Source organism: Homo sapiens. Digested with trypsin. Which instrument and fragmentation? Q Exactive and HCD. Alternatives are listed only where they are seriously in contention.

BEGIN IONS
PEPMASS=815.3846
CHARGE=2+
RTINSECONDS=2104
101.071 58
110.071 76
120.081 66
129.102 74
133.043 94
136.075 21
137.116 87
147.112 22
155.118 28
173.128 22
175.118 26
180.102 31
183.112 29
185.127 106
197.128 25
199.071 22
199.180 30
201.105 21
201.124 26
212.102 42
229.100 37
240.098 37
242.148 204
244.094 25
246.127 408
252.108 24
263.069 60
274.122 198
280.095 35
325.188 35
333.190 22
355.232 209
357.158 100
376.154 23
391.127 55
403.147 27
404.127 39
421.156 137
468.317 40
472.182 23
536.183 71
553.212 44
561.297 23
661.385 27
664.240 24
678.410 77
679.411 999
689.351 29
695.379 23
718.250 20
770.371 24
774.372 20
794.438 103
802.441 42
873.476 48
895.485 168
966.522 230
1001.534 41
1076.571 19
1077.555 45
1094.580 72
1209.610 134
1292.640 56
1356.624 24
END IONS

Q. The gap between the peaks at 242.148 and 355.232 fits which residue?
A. It works out to 113.084, which fits leucine or isoleucine (L/I) (residue mass 113.084).

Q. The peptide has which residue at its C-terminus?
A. Arginine, symbol R.

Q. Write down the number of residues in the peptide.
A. Number of residues: 14.

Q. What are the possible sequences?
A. C[Carbamidomethyl]LM[Oxidation]DQATDPNILGR[Label:13C(6)15N(4)], very strong

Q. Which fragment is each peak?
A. 185.127 = y1 +R[Label:13C(6)15N(4)], 242.148 = y2 +G, 355.232 = y3 +L, 468.317 = y4 +I, 679.411 = y6 +PN, 794.438 = y7 +D, 895.485 = y8 +T, 966.522 = y9 +A, 1094.580 = y10 +Q, 1209.610 = y11 +D, 274.122 = b2 +C[Carbamidomethyl]L, 421.156 = b3 +M[Oxidation], 536.183 = b4 +D, 664.240 = b5 +Q, 1076.571 = y10-H2O, 1077.555 = y10-NH3, 1292.640 = y12-CH4SO, 357.158 = b3-CH4SO, 403.147 = b3-H2O, 472.182 = b4-CH4SO, 718.250 = b6-NH3, 133.043 = a1, 246.127 = a2, 212.102 = int PN, 244.094 = int DQ, 263.069 = int M[Oxidation]D, 325.188 = int PNI, 376.154 = int LM[Oxidation]D, 391.127 = int M[Oxidation]DQ, 101.071 = Imm-Q